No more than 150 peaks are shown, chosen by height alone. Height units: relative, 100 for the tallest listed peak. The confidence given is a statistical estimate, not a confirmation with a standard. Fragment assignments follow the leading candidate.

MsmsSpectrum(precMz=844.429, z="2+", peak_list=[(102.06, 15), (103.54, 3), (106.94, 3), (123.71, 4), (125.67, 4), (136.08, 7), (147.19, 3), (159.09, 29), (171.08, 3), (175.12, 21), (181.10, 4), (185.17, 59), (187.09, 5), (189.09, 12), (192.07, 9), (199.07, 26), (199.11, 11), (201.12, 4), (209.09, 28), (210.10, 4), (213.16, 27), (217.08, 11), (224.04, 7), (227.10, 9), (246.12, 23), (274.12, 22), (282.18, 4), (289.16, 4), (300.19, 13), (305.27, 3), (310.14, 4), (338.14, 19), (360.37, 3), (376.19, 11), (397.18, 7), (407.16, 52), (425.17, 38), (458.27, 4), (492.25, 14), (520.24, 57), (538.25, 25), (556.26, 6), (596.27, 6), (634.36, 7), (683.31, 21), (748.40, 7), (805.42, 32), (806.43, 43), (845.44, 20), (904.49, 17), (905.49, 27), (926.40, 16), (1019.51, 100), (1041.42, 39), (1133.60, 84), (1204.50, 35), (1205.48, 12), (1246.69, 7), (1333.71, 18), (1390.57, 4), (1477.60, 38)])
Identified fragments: 175.12 = y1+ | 634.36 = y6+ | 748.40 = y7+ | 805.42 = y8+ | 904.49 = y9+ | 1019.51 = y10+ | 227.10 = b2+ | 556.26 = b5+ | 209.09 = b2-H2O+ | 338.14 = b3-H2O+ | 425.17 = b4-H2O+ | 538.25 = b5-H2O+ | 102.06 = a1+ | 199.11 = a2+ | 210.10 = b2-H2O+ iso1
Top candidate: EPESLLDVGNSGTTIR - 99%
Mods: none; Formula: C70H118N20O28; Matched intensity: 29%; Bonds covered: 8 of 15; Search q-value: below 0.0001; Measured neutral mass: 1686.843 Da; Residues the ladder does not order: E1-P2, E3-L5, S11-I15

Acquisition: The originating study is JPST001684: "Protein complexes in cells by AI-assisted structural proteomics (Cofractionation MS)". Species: Bacillus subtilis subsp. subtilis str. 168. Sample conditions: strain: 168. The digest was prepared with trypsin. Spectrometer: Q Exactive.